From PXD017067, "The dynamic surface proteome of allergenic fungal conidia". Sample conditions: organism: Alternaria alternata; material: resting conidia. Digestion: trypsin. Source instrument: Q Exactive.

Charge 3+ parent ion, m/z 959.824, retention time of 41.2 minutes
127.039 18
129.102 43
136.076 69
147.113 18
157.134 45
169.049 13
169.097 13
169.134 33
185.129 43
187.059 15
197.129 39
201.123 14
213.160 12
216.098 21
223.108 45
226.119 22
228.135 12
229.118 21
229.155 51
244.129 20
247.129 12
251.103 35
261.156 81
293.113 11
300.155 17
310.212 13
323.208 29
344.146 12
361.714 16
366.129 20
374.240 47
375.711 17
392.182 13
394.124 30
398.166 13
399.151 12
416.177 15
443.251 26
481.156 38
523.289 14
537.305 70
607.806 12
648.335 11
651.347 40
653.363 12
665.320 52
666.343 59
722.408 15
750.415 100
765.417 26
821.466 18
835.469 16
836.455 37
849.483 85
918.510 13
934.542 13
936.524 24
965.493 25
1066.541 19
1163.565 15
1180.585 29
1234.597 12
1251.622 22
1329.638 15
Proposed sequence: IAPPKAEQVVSYDDLANTEAVEYLNK
Chance of being right: 99%
Other candidates: n/a
Molecular formula: C128H201N31O44
Bond coverage: 14 of 25
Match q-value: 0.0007
Protein: UTP--glucose-1-phosphate uridylyltransferase (AA0117_g7352, A0A177DF97)
Position in protein: 98-123
Neutral mass: 2876.450 Da
Residues the ladder does not order: I1-A2, P3-Q8, V10-L15
Fragment ions: y1-H2O+ = 129.10, Imm-Y = 136.08, y1+ = 147.11, a2+ = 157.13, b2+ = 185.13, y2-NH3+ = 244.13, y2+ = 261.16, int(DLA) = 300.16, int(PPK) = 323.21, int(DDL) = 344.15, int(SYD) = 366.13, y3+ = 374.24, int(VEY) = 392.18, int(YDD) = 394.12, int(ANTE) = 416.18, int(SYDD) = 481.16, int(PPKAE) = 523.29, y4+ = 537.31, y5-H2O+ = 648.34, int(PPKAEQ) = 651.35, int(PKAEQV) = 653.36, y5+ = 666.34, y6+ = 765.42, b8+ = 835.47, y7+ = 836.46, b9+ = 934.54, y8+ = 965.49, y9+ = 1066.54, y10-NH3+ = 1163.57, y10+ = 1180.59, y11-NH3+ = 1234.60, y11+ = 1251.62